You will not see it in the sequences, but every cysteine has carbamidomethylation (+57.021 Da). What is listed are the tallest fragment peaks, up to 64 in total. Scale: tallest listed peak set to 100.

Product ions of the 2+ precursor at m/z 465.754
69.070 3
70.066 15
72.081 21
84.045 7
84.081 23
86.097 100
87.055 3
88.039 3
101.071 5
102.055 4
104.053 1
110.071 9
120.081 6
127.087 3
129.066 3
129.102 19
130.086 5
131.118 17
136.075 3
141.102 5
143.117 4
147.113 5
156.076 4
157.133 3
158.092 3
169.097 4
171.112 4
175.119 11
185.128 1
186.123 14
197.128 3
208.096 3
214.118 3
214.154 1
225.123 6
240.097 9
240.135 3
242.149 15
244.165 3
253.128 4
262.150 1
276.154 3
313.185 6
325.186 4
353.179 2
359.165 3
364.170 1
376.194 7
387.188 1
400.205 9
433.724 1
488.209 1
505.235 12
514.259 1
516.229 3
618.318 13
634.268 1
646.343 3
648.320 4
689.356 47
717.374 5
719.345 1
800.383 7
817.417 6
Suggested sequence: IQAIENSR
Assignment confidence: 99%
Mods: none
Matched intensity: 54%
From protein: PIK3AP1 (MEDL_35201, A0A8S3SNU5)
Residues: 395-402
Organism: Mytilus edulis
Labelled peaks:
84.045  immonium E-18
86.097  immonium L/I
87.055  immonium N
101.071  immonium Q
102.055  immonium E
157.133  int AI-28
158.092  y1-17
175.119  y1
185.128  int AI
214.154  a2
225.123  b2-17
242.149  b2
262.150  y2
313.185  b3
359.165  y3-17
376.194  y3
400.205  y7-18(2+)
488.209  y4-17
505.235  y4
618.318  y5
689.356  y6
800.383  y7-17
817.417  y7

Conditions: The specimen is from Mytilus edulis. Sample details: material: digestive gland mitochondria; extract: phosphoprotein enrichment; treatment: hypoxia-reoxygenation (10 min anoxia, 15 min reoxygenation). Enzymatic digestion was performed using trypsin. The instrument was Q Exactive.